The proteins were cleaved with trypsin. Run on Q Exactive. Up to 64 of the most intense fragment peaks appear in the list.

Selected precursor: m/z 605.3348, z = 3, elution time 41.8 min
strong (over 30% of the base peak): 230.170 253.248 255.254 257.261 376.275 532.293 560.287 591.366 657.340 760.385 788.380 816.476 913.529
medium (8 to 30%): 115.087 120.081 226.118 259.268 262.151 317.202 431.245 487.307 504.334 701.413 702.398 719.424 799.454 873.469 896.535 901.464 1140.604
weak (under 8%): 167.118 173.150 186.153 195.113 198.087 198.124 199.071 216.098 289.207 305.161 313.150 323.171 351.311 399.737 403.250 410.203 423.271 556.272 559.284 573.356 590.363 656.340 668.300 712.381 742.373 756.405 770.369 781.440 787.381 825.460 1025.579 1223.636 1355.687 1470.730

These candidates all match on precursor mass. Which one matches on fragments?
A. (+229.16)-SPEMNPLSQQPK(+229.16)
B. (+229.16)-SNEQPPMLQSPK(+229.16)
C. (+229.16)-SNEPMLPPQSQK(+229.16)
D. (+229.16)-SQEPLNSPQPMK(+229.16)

C, peptide (+229.16)-SNEPMLPPQSQK(+229.16).

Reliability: high, 99%
Fragment matches:
  167.118 int PP-28
  195.113 int PP
  198.087 int QS-18
  198.124 int PQ-28
  216.098 int QS
  226.118 int PQ
  230.170 intact tag
  289.207 a1
  313.150 int PQS
  317.202 b1
  323.171 int PPQ
  376.275 y1
  399.737 y5-18^2+
  403.250 a2
  410.203 int PPQS
  431.245 b2
  487.307 y2-17
  504.334 y2
  532.293 a3
  560.287 b3
  573.356 y3-18
  591.366 y3
  657.340 b4
  701.413 y4-18
  702.398 y4-17
  719.424 y4
  760.385 a5
  770.369 b5-18
  788.380 b5
  799.454 y5-17
  816.476 y5
  873.469 a6
  901.464 b6
  913.529 y6
  1223.636 b9
Looks chimeric with: (+229.16)-K(+229.16)HGDEDTNNMFSGFDSR (4+, m/z 604.54): y2 262.151, y6 668.300, b4 896.535, b5 1025.579, b6 1140.604, b8 1355.687